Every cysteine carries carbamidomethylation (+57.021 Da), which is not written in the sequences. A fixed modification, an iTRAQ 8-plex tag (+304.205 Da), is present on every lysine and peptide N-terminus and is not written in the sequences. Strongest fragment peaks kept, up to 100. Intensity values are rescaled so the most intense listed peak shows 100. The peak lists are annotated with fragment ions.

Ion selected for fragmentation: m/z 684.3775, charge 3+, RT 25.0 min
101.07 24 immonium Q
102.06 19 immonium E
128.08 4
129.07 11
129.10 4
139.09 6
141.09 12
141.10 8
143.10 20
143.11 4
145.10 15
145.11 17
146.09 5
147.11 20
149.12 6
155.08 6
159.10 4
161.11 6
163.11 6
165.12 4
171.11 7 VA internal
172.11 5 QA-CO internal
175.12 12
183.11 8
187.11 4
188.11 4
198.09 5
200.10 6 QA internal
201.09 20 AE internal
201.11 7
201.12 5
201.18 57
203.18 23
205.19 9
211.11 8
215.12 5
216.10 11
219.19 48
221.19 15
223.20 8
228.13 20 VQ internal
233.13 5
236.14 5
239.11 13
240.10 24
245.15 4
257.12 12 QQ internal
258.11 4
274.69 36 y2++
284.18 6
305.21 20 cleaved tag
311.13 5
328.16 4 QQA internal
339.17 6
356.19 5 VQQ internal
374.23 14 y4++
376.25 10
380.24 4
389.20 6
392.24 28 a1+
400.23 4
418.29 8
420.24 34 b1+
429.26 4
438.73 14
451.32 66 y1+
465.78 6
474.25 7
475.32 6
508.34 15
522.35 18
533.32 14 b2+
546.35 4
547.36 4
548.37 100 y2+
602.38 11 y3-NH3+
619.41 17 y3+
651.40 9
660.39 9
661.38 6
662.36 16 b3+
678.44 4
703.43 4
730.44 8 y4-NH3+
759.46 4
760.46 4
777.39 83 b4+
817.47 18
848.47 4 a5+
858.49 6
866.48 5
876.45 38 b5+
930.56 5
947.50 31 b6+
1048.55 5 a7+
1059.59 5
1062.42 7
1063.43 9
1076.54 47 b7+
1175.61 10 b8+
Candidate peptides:
  DLQ(+0.98)DVAEVQQAPK isolated at M+1 (0.85)
  something else (0.15)
Modified residues: deamidation on Q3 | Molecular formula: C75[13C]14H148N22[15N]2O30 | Backbone bonds with an ion: 12 of 12

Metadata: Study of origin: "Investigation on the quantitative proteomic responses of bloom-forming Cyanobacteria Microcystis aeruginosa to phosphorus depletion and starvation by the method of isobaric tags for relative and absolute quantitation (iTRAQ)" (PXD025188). The sample originates from Microcystis aeruginosa. The study asks how phosphorus limitation changes the proteome of the bloom-forming cyanobacterium Microcystis aeruginosa FACHB-905 and its microcystin production. Cultures were grown for 7 days at 5.4, 0.054 or 0 mg/L phosphorus, and biological replicates were combined in one 8-plex iTRAQ experiment. The runs are the 15 SCX fractions of that single labelled mixture. Sample conditions: strain: FACHB-905; material: cells; medium: BG-11 with varied phosphorus; time: 7 days; mixed conditions: phosphorus 5.4 mg/L (2 replicates), 0.054 mg/L (3 replicates), 0 mg/L (3 replicates); fraction: SCX fraction 5. Enzyme: trypsin. Fragmentation: HCD; instrument: Q Exactive HF.